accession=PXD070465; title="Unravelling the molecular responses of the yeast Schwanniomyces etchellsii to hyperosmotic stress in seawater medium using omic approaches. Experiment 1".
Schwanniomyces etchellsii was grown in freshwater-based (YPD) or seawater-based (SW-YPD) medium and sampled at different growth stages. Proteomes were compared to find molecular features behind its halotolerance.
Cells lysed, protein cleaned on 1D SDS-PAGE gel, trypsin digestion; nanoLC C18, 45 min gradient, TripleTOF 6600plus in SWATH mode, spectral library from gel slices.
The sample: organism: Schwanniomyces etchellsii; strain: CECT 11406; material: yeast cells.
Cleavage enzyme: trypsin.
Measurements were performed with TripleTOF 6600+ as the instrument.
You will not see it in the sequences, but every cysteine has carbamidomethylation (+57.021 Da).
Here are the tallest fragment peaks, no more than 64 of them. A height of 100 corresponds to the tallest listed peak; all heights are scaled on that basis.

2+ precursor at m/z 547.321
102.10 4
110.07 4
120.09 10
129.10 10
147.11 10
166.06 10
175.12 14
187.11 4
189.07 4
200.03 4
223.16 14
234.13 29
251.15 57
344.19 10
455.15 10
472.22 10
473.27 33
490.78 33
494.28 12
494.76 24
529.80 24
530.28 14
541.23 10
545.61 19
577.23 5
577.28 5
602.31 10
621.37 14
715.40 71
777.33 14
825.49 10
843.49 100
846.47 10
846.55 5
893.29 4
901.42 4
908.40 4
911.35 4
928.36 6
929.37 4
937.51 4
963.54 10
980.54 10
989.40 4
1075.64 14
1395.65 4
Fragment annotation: 147.11 = y1 +K, 473.27 = y4 +PQT, 602.31 = y5 +E, 715.40 = y6 +L, 843.49 = y7 +K, 980.54 = y8 +H, 490.78 = y8^2+, 251.15 = b2 +LH, 621.37 = b5 +KLE, 846.47 = b7 +PQ, 825.49 = y7-18, 963.54 = y8-17, 223.16 = a2, 110.07 = immonium H
Ranking: {"LHKLEPQTK": "99%"}
Calculated monoisotopic mass: 1092.6291 Da
Bonds covered: 7 of 8
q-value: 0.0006
Measured neutral mass: 1092.627 Da